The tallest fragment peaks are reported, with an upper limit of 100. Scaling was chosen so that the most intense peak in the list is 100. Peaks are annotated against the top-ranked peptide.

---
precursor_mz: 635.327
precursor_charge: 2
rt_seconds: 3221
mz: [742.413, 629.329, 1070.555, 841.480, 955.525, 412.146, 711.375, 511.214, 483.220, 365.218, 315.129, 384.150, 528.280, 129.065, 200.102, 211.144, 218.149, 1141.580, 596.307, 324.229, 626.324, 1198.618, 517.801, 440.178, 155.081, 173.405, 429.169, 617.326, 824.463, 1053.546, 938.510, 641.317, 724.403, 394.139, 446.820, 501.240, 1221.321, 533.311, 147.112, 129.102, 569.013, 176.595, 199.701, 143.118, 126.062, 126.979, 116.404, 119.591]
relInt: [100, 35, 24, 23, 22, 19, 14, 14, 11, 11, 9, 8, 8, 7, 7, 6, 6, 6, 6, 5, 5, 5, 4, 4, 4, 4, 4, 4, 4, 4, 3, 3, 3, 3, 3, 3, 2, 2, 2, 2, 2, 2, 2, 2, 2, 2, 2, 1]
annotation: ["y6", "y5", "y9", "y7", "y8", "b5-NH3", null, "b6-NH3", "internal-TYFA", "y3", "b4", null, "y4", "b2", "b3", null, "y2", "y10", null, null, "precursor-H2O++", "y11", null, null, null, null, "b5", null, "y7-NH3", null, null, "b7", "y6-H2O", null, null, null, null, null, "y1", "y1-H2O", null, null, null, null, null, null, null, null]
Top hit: AGADNVLTYFAK
Est. probability: 0.99
Next best: none
Mods: none; Protein match: Delta-aminolevulinic acid dehydratase (hemB, A0A0D8FWJ4); Organism: Ferrimicrobium acidiphilum; Stretches of unproven order: none

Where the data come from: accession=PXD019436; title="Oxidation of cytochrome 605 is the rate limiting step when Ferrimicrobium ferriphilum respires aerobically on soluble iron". Origin (species): Ferrimicrobium acidiphilum DSM 19497. Conditions of this sample: strain: DSM 19497; material: cells. The peptides result from digestion with trypsin. Fragmentation by HCD; spectra measured on Orbitrap Fusion.